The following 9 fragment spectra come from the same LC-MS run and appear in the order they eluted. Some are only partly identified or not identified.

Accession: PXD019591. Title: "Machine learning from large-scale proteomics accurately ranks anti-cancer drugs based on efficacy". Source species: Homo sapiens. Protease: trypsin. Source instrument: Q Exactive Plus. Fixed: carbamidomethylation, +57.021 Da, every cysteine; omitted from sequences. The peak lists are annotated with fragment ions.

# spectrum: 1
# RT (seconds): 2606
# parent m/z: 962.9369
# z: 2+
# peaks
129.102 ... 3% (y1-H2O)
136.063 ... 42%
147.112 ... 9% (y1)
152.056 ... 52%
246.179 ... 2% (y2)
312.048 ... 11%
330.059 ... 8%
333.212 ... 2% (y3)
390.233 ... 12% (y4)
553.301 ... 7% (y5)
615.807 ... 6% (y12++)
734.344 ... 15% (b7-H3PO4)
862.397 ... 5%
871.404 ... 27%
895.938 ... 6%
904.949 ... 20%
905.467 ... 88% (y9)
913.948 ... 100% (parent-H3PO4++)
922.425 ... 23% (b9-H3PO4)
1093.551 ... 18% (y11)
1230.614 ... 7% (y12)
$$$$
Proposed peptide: LS[Phospho]LEGDHSTPPSAYGSVK 90%

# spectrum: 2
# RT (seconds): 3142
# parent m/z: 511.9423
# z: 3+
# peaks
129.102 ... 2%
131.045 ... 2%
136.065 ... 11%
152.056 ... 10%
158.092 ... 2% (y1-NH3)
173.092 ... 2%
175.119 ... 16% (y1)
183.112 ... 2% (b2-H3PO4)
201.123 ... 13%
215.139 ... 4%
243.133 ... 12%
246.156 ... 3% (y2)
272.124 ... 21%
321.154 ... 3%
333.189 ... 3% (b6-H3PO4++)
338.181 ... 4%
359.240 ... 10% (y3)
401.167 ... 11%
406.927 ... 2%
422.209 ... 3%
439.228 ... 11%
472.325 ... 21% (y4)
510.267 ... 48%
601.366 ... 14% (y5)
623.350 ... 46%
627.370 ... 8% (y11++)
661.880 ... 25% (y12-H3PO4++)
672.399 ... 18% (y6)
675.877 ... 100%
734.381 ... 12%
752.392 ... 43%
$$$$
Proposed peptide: LS[Phospho]QRPTVAELLAR 80%; alternatively LSQRPT[Phospho]VAELLAR 20%
These differ only in where the modification sits.

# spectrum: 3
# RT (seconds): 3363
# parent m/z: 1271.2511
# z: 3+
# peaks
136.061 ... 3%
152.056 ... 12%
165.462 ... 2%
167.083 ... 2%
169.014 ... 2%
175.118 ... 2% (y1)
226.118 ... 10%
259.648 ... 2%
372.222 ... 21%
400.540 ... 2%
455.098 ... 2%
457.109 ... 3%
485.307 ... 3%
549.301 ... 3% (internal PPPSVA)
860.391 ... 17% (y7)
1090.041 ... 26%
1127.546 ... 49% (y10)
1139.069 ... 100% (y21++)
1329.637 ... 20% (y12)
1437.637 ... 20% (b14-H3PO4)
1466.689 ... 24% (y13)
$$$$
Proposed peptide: S[Phospho]CSVTDAVAEQGHLPPPSVAYVHTTPGLPSGWEER 30%; alternatively SCS[Phospho]VTDAVAEQGHLPPPSVAYVHTTPGLPSGWEER 20%; alternatively SCSVT[Phospho]DAVAEQGHLPPPSVAYVHTTPGLPSGWEER 10%
These differ only in where the modification sits.

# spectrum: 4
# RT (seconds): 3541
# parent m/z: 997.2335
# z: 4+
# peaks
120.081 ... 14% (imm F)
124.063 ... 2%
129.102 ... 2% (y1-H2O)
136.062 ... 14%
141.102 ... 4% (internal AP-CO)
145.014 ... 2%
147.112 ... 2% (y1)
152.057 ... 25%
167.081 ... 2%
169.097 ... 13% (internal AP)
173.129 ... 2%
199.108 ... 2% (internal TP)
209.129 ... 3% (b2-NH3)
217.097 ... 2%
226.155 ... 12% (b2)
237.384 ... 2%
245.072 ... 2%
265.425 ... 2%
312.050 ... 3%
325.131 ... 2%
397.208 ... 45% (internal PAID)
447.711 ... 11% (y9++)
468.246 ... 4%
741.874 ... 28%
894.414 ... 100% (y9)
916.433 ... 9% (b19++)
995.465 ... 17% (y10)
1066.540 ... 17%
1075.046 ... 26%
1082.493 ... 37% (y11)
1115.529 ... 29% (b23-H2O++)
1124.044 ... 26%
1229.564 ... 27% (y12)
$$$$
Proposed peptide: KPHTSLTTAAS[Phospho]PVSTSAGGIMTAPAIDIFSTPSSSNSTSK 25%; alternatively KPHTSLTTAASPVSTS[Phospho]AGGIMTAPAIDIFSTPSSSNSTSK 5%; alternatively KPHTSLTTAASPVS[Phospho]TSAGGIMTAPAIDIFSTPSSSNSTSK 5%
These differ only in where the modification sits.

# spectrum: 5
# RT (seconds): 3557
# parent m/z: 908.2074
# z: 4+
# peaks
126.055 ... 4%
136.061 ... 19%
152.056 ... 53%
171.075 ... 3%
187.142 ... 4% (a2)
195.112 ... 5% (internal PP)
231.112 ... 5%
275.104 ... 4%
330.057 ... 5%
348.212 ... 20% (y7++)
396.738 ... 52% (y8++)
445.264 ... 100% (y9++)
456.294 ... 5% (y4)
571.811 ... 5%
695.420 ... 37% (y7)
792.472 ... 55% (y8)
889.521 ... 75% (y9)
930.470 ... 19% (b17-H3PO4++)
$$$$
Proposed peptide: LTS[Phospho]GKLSGINEIPRPFS[Phospho]PPVTSNTSPPPAAPLAR 15%; alternatively LTSGKLS[Phospho]GINEIPRPFS[Phospho]PPVTSNTSPPPAAPLAR 15%; alternatively LT[Phospho]SGKLSGINEIPRPFS[Phospho]PPVTSNTSPPPAAPLAR 10%
These differ only in where the modification sits.

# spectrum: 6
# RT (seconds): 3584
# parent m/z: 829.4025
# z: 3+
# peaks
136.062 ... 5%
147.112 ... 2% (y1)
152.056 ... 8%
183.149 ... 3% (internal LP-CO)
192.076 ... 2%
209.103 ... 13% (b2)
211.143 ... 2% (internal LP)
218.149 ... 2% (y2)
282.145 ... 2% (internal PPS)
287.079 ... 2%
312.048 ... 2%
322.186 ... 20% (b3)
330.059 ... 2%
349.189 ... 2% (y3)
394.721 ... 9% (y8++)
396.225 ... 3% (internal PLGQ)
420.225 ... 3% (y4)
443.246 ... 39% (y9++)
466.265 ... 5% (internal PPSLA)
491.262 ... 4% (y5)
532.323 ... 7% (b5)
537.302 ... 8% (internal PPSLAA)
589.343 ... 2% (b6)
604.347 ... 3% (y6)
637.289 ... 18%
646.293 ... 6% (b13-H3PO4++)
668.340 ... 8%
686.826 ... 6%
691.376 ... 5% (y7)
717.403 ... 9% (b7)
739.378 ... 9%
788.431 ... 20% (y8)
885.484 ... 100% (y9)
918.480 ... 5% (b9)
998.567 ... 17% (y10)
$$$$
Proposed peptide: AHLPLGQSNS[Phospho]CGSVLPPSLAAMAK 50%; alternatively AHLPLGQSNSCGS[Phospho]VLPPSLAAMAK 40%; alternatively AHLPLGQS[Phospho]NSCGSVLPPSLAAMAK 10%
These differ only in where the modification sits.

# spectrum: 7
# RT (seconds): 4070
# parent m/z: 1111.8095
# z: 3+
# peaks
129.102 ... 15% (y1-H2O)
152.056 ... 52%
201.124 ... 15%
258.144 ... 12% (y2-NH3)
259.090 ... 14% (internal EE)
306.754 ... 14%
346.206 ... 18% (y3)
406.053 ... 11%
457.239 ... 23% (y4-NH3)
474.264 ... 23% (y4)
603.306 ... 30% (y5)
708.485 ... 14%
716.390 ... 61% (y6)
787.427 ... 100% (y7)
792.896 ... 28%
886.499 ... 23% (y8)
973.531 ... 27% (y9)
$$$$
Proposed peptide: GSNS[Phospho]GM[Oxidation]DSNIDLTIVEDEEEESVALEQAQK 15%; alternatively GSNSGM[Oxidation]DS[Phospho]NIDLTIVEDEEEESVALEQAQK 15%; alternatively GS[Phospho]NSGM[Oxidation]DSNIDLTIVEDEEEESVALEQAQK 15%; alternatively GSNSGM[Oxidation]DSNIDLT[Phospho]IVEDEEEESVALEQAQK 10%
These differ only in where the modification sits.

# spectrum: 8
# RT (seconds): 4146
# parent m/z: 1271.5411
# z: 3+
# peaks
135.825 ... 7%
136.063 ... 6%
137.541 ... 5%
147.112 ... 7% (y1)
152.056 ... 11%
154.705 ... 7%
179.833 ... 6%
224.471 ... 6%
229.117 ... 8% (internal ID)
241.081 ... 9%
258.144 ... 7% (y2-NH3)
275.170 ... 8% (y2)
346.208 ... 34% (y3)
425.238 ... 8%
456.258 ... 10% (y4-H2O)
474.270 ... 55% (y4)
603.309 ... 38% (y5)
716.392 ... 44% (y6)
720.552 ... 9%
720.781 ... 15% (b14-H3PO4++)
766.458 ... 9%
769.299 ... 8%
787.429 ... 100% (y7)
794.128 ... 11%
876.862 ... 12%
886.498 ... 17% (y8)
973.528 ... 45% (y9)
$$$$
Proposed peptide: ATSRGS[Phospho]NSGMDS[Phospho]NIDLTIVEDEEEESVALEQAQK 10%; alternatively ATSRGSNS[Phospho]GMDS[Phospho]NIDLTIVEDEEEESVALEQAQK 10%; alternatively ATS[Phospho]RGSNSGMDS[Phospho]NIDLTIVEDEEEESVALEQAQK 10%; alternatively ATSRGS[Phospho]NS[Phospho]GMDSNIDLTIVEDEEEESVALEQAQK 10%
These differ only in where the modification sits.

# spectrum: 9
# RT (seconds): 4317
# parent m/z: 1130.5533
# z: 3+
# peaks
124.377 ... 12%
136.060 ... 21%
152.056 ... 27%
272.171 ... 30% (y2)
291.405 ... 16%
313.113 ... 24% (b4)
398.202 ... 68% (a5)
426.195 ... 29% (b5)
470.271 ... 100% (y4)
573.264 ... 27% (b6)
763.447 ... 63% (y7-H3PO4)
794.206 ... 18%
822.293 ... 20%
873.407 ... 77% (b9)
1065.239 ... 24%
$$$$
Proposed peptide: [Gln->pyro-Glu]-QGSGLFSNVLISGHGPGAHPQLPLT[Phospho]PLT[Phospho]PTPR 55%; alternatively [Gln->pyro-Glu]-QGSGLFSNVLIS[Phospho]GHGPGAHPQLPLTPLT[Phospho]PTPR 5%
These differ only in where the modification sits.